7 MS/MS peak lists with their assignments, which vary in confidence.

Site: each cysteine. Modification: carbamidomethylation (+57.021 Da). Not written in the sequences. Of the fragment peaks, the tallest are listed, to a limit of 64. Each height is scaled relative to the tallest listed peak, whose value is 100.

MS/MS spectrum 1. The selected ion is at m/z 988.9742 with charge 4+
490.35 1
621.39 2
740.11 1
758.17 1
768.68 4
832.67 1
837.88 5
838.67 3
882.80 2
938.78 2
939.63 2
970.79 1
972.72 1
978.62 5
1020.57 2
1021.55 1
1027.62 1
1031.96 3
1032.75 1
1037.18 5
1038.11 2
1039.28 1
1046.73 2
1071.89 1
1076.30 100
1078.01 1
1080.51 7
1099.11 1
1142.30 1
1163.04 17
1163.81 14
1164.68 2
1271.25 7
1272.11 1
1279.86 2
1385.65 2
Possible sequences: {"GSQQQSVTGFPDGDDGNSLWLVQGPASEPCVPGAPLRK with an M+1 precursor": 0.55}
Ion assignments: y15^2 (768.68), b10 (1020.57), b10+i (1021.55), y19^2 (1031.96)

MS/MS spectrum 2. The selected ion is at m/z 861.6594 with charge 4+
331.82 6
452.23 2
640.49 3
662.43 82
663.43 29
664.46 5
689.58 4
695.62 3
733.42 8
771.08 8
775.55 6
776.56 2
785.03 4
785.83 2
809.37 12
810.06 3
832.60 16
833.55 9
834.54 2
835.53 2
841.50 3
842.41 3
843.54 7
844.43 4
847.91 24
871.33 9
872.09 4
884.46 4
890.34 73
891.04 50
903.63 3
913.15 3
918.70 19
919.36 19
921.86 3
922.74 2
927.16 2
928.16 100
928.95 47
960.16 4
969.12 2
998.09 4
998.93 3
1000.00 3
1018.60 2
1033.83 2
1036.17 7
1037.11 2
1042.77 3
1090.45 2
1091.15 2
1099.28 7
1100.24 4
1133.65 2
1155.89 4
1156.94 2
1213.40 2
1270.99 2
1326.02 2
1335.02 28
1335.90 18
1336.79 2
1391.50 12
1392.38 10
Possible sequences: {"IMDFLSHHPESCHMLTFLLDDAGIPLNYR with an M+1 precursor": 0.99}
Ion assignments: y5^2 (331.82), y3 (452.23), y5 (662.43), y5+i (663.43), b18^3 (733.42), b19^3 (771.08), y6 (775.55), y6+i (776.56), b20^3 (809.37), y7 (832.60), y7+i (833.55), b22^3 (871.33), b23^3 (890.34), y8 (903.63), b15^2 (918.70), b24^3 (928.16), b16^2 (969.12), y9 (1018.60), b17^2 (1042.77), b18^2 (1099.28), y10 (1133.65), b19^2 (1155.89), b20^2 (1213.40), b23^2 (1335.02), b24^2 (1391.50)

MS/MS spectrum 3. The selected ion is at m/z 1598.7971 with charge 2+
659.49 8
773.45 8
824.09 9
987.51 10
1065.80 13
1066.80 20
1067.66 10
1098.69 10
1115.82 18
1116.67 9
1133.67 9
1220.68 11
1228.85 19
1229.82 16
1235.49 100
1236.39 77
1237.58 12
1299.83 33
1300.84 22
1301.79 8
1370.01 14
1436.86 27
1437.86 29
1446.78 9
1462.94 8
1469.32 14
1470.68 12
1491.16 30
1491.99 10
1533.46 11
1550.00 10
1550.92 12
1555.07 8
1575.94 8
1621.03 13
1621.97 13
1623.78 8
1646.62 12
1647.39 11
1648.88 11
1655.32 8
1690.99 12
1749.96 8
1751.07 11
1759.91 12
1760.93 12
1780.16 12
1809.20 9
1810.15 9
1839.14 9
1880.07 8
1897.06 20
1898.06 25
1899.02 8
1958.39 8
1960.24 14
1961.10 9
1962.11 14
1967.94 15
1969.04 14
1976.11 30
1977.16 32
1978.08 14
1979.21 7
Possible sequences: {"SKGWGIVEFESPEEALHAIQTLNGAELGGR with an M+1 precursor": 0.80, "SKGWGIVEFESPEEALHAIQ[+0.9840]TLNGAELGGR": 0.05}
Either deamidation, or the instrument picked a heavier isotope.
Ion assignments for the first candidate: y7 (659.49), y8 (773.45), b15^2 (824.09), y10 or b9-NH3 (987.51), y11-NH3 (1098.69), y11 or b10-H2O (1115.82), b10 (1133.67), b11 (1220.68), y12 (1228.85), y12+i (1229.82), y13 (1299.83), y14 (1436.86), y14+i (1437.86), b13 (1446.78), y28^2 (1491.16), y15 (1550.00), y15+i (1550.92), y29^2 (1555.07), b14 (1575.94), y16 (1621.03), y16+i (1621.97), y17 (1749.96), b16 (1759.91), b16+i (1760.93), b17-NH3 (1880.07), b17 (1897.06), b17+i (1898.06), b18 (1967.94), b18+i (1969.04), y19 (1976.11), y19+i (1977.16)

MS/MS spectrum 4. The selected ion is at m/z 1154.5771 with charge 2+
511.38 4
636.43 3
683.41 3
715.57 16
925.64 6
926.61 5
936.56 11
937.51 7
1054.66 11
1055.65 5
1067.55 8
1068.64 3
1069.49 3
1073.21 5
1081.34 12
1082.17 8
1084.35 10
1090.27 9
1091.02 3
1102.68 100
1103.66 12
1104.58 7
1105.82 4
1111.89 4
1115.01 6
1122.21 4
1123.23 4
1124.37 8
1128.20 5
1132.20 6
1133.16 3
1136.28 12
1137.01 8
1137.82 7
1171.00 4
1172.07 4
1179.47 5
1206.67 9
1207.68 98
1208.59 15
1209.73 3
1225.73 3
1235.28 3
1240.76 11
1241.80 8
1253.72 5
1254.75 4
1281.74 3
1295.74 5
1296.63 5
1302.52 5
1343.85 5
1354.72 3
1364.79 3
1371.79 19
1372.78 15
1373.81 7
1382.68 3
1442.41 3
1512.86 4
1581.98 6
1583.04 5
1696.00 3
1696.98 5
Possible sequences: {"RTVPTKLEEGEMPLNTYSNK with an M+1 precursor": 0.98}
Ion assignments: y4 (511.38), b6 (683.41), b8 (925.64), b8+i (926.61), y8 (936.56), y8+i (937.51), b9 (1054.66), b9+i (1055.65), y9 (1067.55), y9+i (1068.64), b19^2 (1081.34), b11 (1240.76), b11+i (1241.80), y11 (1253.72), y11+i (1254.75), a12 (1343.85), b12-NH3 (1354.72), b12 (1371.79), b12+i (1372.78), y12 (1382.68), b14 (1581.98), b14+i (1583.04), b15 (1696.00)

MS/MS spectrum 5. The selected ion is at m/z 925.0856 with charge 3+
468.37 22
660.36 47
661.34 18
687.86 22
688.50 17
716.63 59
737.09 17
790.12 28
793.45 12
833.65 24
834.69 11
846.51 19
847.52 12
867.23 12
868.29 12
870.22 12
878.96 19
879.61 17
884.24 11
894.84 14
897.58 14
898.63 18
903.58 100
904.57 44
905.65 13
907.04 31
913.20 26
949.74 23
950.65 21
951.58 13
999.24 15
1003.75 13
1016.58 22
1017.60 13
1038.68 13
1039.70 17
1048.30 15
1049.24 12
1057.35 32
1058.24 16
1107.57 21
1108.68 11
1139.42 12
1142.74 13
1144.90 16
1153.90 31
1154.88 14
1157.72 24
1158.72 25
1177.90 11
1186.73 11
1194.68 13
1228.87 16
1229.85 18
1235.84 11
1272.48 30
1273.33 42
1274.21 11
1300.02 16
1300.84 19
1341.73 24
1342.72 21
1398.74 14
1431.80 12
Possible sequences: {"KWSFDLGDGTSFGPNM[+15.9949]IGWGNWQR with an M+1 precursor": 0.90}
Ion assignments: y5 (660.36), y5+i (661.34), y12^2 (716.63), y13^2 (790.12), y14^2 (833.65), y6 (846.51), y6+i (847.52), b16^2 (878.96), y15^2 (884.24), y7 (903.58), y7+i (904.57), y8 (1016.58), y8+i (1017.60), b19^2 (1057.35), b10 (1107.57), b10+i (1108.68), b21^2 (1142.74), b11 (1194.68), y22^2 (1229.85), b22^2 (1235.84), b23^2 (1300.02), b12 (1341.73), b12+i (1342.72), b13 (1398.74), y12 (1431.80)

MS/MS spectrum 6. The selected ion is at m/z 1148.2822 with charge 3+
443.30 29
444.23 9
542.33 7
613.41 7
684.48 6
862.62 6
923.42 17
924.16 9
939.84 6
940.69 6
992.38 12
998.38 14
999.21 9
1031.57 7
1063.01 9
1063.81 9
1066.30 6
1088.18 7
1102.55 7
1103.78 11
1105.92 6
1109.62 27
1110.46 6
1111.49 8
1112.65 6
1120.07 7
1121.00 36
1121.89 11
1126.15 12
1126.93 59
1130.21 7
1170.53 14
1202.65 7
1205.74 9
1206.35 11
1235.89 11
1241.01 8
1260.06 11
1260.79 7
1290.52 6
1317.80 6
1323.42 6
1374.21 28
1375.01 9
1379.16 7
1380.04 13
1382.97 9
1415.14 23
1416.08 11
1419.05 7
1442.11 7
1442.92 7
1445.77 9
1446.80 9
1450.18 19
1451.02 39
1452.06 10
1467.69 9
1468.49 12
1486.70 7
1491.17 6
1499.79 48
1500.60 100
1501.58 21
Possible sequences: {"DRPVLLPAPGVQ[+0.9840]LTSLTHVEDVASM[+15.9949]LAAVPGNR with an M+2 precursor": 0.70, "DRPVLLPAPGVQLTSLTHVEDVASM[+15.9949]LAAVPGNR with an M+3 precursor": 0.20}
Either deamidation, or the instrument picked a heavier isotope.
Ion assignments for the first candidate: y4 (443.30), y4+i (444.23), y5 (542.33), y6 (613.41), y7 (684.48), b8 (862.62), y19^2 (992.38), b19^2 or b10-H2O (998.38), y10 (1031.57), b20^2 (1063.01), y11 (1102.55), y32^3 (1109.62), b21^2 (1121.00), b22^2 (1170.53), b23^2 (1205.74), y27^2 (1374.21), b26^2 (1379.16), b27^2 (1415.14), y14 (1445.77), y14+i (1446.80), b28^2 (1450.18), b29^2 (1499.79)

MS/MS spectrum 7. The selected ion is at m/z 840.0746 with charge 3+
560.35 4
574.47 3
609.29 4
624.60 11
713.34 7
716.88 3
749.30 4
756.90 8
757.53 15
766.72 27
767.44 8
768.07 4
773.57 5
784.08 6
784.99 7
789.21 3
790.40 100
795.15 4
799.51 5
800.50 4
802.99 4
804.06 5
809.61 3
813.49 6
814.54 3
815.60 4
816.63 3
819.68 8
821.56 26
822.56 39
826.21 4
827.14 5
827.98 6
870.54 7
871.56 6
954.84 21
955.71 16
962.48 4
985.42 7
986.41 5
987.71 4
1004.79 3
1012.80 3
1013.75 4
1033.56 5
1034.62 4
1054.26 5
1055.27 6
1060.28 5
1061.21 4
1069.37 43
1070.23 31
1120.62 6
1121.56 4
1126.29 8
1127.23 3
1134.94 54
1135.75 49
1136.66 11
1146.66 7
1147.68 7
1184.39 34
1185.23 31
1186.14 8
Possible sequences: {"FLALDPAAAYITGQVYNVDGGMVM with an M+2 precursor": 0.85}
Ion assignments: b5 (560.35), y6 (609.29), b12^2 (624.60), b15-H2O^2 (757.53), b15^2 (766.72), b8 (799.51), y8 (822.56), b9 (870.54), b18^2 (954.84), y9 (985.42), y9+i (986.41), b10 (1033.56), b10+i (1034.62), b21^2 (1069.37), b22^2 (1134.94), b11 (1146.66), b11+i (1147.68), b23^2 (1184.39)

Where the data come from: The biological source of the sample is Chlamydomonas reinhardtii. The protease here was trypsin. The fragment scans are low resolution (about ±0.5 m/z).